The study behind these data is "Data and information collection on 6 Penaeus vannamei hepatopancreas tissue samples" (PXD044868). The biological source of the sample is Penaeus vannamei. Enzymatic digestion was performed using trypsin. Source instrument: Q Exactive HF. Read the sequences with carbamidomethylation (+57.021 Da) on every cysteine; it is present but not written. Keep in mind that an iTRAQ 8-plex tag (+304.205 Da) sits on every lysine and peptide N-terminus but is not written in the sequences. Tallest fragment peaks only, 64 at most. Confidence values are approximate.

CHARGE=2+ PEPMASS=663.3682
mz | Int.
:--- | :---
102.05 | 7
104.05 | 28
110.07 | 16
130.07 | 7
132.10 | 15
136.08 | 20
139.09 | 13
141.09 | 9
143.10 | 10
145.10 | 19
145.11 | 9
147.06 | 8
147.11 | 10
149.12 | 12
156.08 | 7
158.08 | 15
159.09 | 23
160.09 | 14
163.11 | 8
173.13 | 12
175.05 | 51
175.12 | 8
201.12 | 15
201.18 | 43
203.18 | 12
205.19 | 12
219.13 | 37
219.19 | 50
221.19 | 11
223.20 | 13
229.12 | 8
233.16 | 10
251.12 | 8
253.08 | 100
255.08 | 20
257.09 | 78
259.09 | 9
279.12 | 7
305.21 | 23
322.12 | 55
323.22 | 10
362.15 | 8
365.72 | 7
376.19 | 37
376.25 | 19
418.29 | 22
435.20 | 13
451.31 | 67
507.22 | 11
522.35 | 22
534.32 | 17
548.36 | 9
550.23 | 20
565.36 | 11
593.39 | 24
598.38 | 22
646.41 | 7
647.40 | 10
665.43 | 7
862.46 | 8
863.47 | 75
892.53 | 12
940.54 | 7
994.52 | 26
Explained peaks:
- 104.05: immonium M
- 132.10: y1
- 201.12: y2-H2O
- 219.13: y2
- 376.25: b1
- 534.32: b3
- 647.40: b4
- 863.47: b6
- 994.52: b7
Peptide: AGTLTDMISL
Certainty: 99%
Other possibilities: -
Elemental formula: C50[13C]7H100N13[15N]O19S
Calculated mass: 1324.7215 Da
Precursor mass error: +0.3 ppm
Precursor neutral mass: 1324.722 Da
Cleavage: one end was not made by the enzyme
Stretches of unproven order: G2-T3, T5-D6